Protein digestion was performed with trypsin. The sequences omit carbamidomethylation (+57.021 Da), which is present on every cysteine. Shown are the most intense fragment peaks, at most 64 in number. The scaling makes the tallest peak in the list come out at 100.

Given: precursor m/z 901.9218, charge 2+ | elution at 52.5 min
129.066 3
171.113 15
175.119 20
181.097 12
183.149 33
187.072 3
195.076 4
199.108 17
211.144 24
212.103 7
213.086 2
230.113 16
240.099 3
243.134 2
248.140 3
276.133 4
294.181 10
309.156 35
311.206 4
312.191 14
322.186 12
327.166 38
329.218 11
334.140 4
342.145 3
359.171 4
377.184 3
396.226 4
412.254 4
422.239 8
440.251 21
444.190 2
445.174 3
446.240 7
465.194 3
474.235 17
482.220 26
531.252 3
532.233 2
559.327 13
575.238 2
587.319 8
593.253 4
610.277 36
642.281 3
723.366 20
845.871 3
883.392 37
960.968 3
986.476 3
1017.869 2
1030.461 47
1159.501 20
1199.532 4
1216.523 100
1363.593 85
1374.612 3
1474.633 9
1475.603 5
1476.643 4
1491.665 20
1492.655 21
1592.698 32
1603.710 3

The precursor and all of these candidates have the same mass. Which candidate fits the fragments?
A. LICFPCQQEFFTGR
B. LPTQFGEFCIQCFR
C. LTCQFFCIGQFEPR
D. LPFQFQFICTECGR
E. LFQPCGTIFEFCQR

B, peptide LPTQFGEFCIQCFR.

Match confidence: 99%
Assignments: 171.113 = int(PT-CO), 175.119 = y1, 181.097 = int(PT-H2O), 183.149 = a2, 187.072 = int(GE), 199.108 = int(PT), 211.144 = b2, 212.103 = int(TQ-H2O), 230.113 = int(TQ), 248.140 = int(QF-CO), 276.133 = int(QF), 294.181 = b3-H2O, 309.156 = int(PTQ-H2O), 312.191 = b3, 322.186 = y2, 327.166 = int(PTQ), 334.140 = int(FGE), 359.171 = int(TQF-H2O), 377.184 = int(TQF), 412.254 = a4, 422.239 = b4-H2O, 440.251 = b4, 465.194 = y3-NH3, 474.235 = int(PTQF), 482.220 = y3, 559.327 = a5, 587.319 = b5, 593.253 = y4-NH3, 610.277 = y4, 723.366 = y5, 883.392 = y6, 1030.461 = y7, 1159.501 = y8, 1216.523 = y9, 1363.593 = y10, 1474.633 = y11-NH3, 1491.665 = y11, 1492.655 = y11 isotope, 1592.698 = y12